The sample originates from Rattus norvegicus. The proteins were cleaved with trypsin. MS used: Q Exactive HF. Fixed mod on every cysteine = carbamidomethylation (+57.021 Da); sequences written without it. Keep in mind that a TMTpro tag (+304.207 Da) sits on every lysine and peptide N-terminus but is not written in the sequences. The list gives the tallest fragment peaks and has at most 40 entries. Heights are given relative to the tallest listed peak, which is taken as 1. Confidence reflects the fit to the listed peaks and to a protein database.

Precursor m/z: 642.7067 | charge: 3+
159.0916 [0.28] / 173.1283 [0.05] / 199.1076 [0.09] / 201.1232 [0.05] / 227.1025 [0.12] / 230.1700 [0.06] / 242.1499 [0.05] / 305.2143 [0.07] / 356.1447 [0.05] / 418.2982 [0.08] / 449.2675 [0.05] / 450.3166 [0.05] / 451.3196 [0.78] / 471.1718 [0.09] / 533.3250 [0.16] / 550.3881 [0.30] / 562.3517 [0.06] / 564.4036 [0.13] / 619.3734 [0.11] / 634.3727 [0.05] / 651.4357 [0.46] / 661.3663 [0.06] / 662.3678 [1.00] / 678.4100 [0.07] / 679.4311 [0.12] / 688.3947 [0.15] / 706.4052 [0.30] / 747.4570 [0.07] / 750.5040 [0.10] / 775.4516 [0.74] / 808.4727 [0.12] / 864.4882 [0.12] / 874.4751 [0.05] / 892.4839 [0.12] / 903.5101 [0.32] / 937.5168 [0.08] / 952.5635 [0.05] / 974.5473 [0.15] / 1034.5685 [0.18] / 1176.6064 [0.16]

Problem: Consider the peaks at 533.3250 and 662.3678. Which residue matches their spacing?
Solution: Gap 129.0428: glutamate (E), residue mass 129.0426.

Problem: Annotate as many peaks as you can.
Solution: [(451.32, "y(1)"), (550.39, "y(2)"), (651.44, "y(3)"), (750.50, "y(4)"), (952.56, "y(6)"), (418.30, "b(1)"), (533.33, "b(2)"), (662.37, "b(3)"), (775.45, "b(4)"), (903.51, "b(5)"), (974.55, "b(6)"), (1176.61, "b(8)"), (688.39, "y(10)-H2O²⁺"), (634.37, "a(3)"), (747.46, "a(4)"), (173.13, "int. VT-CO"), (201.12, "int. VT"), (242.15, "int. LQ"), (305.21, "intact tag")]

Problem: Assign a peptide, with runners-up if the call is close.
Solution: LDELQASDVTVK
Assignment confidence: 99%
Probable co-eluting peptide: GSIGSWPEEDLK, charge 3, m/z 642.69; its peaks: b(2) 449.27, b(3) 562.35, y(2) 564.40, b(4) 619.37, y(3) 679.43, b(5) 706.41, y(4) 808.47, b(6) 892.48, y(5) 937.52, y(6) 1034.57